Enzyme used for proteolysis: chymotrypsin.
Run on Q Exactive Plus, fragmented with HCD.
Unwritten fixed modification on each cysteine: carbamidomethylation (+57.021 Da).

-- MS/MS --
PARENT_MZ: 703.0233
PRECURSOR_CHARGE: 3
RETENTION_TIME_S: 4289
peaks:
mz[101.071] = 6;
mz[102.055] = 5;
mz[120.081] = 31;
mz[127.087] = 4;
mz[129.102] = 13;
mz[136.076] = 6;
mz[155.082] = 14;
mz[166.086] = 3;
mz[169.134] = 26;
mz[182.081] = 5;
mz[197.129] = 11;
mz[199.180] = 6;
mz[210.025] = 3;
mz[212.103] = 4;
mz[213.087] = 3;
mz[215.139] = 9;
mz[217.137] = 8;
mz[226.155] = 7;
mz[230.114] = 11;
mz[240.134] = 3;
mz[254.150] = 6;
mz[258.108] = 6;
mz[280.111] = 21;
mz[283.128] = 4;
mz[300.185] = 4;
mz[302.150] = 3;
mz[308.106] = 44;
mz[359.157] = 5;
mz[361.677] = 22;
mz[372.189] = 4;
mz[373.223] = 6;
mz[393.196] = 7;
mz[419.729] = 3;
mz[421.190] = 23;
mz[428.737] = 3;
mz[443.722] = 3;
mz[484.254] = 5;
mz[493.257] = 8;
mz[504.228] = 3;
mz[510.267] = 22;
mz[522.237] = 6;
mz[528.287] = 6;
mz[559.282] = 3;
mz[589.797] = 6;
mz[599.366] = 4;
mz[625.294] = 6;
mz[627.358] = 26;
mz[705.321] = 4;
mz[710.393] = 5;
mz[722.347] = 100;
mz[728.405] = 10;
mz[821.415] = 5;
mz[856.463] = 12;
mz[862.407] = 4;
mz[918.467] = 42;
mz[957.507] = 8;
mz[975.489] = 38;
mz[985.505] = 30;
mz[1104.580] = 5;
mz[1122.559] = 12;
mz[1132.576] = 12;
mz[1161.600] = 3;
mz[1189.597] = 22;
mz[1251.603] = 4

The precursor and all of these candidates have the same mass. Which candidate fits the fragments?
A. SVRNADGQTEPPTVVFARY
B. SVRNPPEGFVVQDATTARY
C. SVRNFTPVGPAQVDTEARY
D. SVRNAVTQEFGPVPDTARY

It is D, SVRNAVTQEFGPVPDTARY.

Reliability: 0.99
Explained peaks:
  182.081 y1 +Y
  510.267 y4 +TAR
  625.294 y5 +D
  722.347 y6 +P
  361.677 y6^2
  821.415 y7 +V
  918.467 y8 +P
  975.489 y9 +G
  1122.559 y10 +F
  1251.603 y11 +E
  528.287 b5
  627.358 b6 +V
  728.405 b7 +T
  856.463 b8 +Q
  428.737 b8^2
  985.505 b9 +E
  493.257 b9^2
  1132.576 b10 +F
  1189.597 b11 +G
  705.321 y6-NH3
  710.393 b7-H2O
  419.729 b8-H2O^2
  484.254 b9-H2O^2
  599.366 a6
  957.507 a9
  1104.580 a10
  1161.600 a11
  127.087 internal GP-CO
  155.082 internal GP
  169.134 internal PV-CO
  197.129 internal PV
  212.103 internal TQ-H2O
  213.087 internal PD
  230.114 internal TQ
  254.150 internal GPV
  258.108 internal QE
  302.150 internal FGP
  359.157 internal TQE
  101.071 imm(Q)
  102.055 imm(E)
  120.081 imm(F)
  136.076 imm(Y)